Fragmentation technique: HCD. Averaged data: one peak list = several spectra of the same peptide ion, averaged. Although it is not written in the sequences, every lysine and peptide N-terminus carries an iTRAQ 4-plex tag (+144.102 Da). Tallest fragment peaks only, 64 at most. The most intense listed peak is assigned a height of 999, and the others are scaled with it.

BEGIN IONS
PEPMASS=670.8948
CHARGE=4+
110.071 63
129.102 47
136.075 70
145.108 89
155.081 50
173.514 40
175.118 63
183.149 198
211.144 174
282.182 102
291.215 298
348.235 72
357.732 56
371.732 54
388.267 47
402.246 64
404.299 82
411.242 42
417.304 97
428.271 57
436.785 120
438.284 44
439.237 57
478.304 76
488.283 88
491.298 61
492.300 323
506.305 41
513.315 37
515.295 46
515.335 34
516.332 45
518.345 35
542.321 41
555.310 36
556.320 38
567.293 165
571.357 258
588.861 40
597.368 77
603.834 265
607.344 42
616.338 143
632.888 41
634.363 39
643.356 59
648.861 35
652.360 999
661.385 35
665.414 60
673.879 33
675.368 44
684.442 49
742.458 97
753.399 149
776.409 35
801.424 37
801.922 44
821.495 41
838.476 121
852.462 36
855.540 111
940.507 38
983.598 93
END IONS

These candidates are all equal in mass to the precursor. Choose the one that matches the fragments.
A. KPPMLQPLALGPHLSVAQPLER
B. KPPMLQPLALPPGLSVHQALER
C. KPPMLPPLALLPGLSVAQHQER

KPPMLQPLALPPGLSVHQALER, choice B.

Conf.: 99%
Fragment annotation:
110.071	immonium H
145.108	cleaved tag
155.081	int(PG)
175.118	y1
183.149	int(PL-CO)
211.144	int(PL)
282.182	int(PLA)
371.732	b4++
417.304	b1
428.271	b5++
439.237	int(PPML)
488.283	y4
492.300	b6++
555.310	y10++
567.293	int(PPMLQ)
588.861	b8-NH3++
597.368	b8++
603.834	y11++
616.338	y5
632.888	b9++
643.356	y12-H2O++
652.360	y12++
742.458	b4
753.399	y6
852.462	y7
855.540	b5
983.598	b6